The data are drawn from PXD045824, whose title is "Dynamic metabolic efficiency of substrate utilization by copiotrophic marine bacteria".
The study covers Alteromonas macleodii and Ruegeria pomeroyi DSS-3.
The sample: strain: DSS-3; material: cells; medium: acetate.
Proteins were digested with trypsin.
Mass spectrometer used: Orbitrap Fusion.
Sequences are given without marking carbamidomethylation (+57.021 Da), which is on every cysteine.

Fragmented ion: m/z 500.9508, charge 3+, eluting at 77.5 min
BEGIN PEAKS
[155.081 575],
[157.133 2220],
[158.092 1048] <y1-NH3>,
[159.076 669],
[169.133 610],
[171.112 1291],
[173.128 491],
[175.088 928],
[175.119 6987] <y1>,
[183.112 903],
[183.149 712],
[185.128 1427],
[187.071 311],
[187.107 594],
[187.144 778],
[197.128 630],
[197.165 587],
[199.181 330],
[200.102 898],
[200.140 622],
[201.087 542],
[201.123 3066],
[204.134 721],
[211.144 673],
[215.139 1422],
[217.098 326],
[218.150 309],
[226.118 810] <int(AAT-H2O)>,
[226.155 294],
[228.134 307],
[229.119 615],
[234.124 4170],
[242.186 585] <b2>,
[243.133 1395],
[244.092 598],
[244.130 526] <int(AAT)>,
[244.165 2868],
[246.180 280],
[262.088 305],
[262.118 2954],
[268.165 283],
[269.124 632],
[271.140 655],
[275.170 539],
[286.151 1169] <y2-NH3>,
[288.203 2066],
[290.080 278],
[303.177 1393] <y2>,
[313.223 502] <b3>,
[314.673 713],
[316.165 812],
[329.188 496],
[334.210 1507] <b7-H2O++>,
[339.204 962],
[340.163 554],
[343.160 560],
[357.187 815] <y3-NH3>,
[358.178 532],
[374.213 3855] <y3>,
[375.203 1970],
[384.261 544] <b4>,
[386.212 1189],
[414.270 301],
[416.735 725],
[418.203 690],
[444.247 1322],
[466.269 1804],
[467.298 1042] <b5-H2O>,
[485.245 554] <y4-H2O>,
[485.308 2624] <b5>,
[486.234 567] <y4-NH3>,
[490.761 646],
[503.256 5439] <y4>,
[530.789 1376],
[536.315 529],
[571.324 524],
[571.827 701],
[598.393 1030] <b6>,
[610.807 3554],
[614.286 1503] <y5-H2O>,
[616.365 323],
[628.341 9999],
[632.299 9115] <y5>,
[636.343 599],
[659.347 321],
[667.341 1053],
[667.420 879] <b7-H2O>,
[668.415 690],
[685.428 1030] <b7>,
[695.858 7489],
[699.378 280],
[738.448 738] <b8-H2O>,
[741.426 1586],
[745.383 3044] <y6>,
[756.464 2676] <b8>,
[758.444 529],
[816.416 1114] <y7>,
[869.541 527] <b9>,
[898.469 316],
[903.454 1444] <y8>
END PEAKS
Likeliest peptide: KLAATISALEEAQR
Probability: 99%
Formula: C64H113N19O22; Matched intensity: 39%; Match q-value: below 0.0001; Source protein: histidine kinase (SPO3297, Q5LNB5); Measured neutral mass: 1499.831 Da
Probably mixed in: NFIPLGADR, 2+, precursor 501.77. Ions: 262.118 [b2] | 375.203 [b3] | 418.203 [y4] | 628.341 [y6] | 741.426 [y7]